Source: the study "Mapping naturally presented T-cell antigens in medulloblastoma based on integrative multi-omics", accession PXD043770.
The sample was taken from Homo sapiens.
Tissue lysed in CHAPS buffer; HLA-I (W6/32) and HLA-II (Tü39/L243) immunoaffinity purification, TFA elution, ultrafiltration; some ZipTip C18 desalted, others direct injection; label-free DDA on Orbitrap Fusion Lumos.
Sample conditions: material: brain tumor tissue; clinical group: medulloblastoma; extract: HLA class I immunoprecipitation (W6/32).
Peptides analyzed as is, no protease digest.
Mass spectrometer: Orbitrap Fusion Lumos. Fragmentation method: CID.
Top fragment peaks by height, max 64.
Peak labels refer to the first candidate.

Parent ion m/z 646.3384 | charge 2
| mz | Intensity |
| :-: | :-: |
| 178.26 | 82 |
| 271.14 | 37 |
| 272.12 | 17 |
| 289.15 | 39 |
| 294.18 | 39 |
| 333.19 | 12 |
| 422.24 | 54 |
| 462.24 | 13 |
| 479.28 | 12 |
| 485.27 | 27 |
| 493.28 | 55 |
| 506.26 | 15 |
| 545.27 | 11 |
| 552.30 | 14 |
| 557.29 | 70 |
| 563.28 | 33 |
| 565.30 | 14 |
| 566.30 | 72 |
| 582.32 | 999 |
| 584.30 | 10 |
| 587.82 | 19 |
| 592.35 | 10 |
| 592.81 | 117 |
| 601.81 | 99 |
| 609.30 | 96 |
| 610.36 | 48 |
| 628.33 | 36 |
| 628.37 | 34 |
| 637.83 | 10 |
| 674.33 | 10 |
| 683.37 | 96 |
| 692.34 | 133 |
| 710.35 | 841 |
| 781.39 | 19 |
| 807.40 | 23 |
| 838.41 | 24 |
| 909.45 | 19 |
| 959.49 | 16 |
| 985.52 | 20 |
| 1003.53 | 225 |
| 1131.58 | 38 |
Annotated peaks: [(271.14, "y3-H2O"), (272.12, "y3-NH3"), (289.15, "y3"), (294.18, "internal-PPV"), (333.19, "b3"), (422.24, "internal-PPVQ"), (462.24, "b4"), (485.27, "y5"), (493.28, "internal-PPVQA"), (506.26, "internal-KEFT"), (557.29, "b10-H2O++"), (565.30, "y6-NH3"), (566.30, "b10++"), (582.32, "y6"), (592.81, "b11-H2O++"), (601.81, "b11++"), (609.30, "b5"), (683.37, "y7"), (692.34, "b6-H2O"), (710.35, "b6"), (807.40, "b7"), (959.49, "y9"), (985.52, "b9-H2O"), (1003.53, "b9"), (1131.58, "b10")]
Leading candidate: FGKEFTPPVQAA
Match probability: 99%
Modified residues: none; Chemical formula: C61H90N14O17; Theoretical neutral mass: 1290.6608 Da; Error: +1.1 ppm; Matched intensity: 89%; Bonds covered: 8 of 11; Species: Homo sapiens; Measured neutral mass: 1290.662 Da